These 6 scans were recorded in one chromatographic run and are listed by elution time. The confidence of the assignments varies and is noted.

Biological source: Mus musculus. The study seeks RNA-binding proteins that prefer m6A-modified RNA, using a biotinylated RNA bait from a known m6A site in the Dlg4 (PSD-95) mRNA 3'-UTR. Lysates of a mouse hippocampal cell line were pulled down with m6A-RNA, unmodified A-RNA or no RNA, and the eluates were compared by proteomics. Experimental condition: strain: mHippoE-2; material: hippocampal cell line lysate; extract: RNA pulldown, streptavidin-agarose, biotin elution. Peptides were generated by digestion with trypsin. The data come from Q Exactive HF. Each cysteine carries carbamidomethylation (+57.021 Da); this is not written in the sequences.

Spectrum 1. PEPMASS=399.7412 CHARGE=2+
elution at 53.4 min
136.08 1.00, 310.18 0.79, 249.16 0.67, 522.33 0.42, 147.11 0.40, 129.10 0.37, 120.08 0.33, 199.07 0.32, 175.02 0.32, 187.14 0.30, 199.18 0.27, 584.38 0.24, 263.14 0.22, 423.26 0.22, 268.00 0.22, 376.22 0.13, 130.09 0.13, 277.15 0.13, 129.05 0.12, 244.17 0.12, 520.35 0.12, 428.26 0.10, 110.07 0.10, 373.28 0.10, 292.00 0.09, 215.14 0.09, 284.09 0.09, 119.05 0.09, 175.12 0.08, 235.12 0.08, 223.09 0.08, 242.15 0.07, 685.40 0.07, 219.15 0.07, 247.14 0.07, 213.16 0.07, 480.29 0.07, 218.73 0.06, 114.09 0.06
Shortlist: not identified
Precursor neutral mass: 797.468 Da

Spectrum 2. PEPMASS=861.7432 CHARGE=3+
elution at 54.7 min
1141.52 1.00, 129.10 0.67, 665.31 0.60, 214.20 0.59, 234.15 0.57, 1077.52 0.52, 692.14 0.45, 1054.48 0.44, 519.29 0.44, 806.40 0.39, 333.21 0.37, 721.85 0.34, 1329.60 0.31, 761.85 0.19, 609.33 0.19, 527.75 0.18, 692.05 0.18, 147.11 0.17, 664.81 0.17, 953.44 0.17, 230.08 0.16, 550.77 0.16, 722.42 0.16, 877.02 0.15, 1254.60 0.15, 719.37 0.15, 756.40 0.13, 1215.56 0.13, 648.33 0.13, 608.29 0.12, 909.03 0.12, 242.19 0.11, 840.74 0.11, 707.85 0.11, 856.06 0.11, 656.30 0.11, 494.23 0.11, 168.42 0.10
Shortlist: unassigned
Precursor neutral mass: 2582.208 Da

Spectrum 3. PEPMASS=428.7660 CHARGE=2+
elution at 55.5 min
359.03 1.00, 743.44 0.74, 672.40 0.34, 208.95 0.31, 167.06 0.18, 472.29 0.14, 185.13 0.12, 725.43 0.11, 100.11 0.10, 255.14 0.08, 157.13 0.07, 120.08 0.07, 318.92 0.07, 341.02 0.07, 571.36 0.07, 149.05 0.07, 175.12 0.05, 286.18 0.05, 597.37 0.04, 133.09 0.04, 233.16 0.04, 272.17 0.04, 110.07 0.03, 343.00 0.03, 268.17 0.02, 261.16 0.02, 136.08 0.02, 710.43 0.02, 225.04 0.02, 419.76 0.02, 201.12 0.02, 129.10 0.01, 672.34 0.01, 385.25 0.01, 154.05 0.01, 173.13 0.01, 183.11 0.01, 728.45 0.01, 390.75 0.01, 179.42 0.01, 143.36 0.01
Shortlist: no peptide assigned
Precursor neutral mass: 855.517 Da

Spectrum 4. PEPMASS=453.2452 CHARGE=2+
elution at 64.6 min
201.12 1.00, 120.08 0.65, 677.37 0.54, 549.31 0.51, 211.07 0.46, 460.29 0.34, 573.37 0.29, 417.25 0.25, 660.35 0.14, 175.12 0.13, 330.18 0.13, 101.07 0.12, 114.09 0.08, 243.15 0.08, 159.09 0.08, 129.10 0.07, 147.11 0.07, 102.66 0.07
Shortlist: not identified
Precursor neutral mass: 904.476 Da

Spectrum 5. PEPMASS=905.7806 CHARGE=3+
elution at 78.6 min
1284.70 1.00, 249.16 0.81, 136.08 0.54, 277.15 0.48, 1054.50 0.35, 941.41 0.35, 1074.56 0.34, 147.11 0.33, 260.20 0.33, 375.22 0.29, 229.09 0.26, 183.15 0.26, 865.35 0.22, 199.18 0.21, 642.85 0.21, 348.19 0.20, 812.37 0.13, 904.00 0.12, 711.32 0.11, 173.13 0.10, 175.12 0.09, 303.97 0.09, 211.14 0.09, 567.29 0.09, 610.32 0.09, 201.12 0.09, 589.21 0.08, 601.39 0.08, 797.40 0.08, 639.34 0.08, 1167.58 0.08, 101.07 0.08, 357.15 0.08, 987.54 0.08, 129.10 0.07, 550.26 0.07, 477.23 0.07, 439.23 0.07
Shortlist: no reliable match
Precursor neutral mass: 2714.320 Da

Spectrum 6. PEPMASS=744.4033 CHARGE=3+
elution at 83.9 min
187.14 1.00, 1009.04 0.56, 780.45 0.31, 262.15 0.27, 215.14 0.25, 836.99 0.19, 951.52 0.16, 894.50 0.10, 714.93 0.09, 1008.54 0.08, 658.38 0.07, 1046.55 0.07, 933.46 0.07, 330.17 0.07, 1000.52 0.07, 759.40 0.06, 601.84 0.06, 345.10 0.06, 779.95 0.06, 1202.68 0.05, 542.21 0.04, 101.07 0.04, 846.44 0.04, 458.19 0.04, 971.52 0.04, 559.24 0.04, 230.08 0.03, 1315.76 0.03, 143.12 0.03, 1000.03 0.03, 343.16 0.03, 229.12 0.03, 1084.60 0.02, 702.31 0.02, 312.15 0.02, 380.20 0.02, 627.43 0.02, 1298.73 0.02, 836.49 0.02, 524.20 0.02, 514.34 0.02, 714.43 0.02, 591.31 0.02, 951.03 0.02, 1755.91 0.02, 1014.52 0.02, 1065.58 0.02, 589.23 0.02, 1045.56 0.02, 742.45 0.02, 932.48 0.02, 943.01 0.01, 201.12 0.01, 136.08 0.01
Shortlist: unassigned
Precursor neutral mass: 2230.188 Da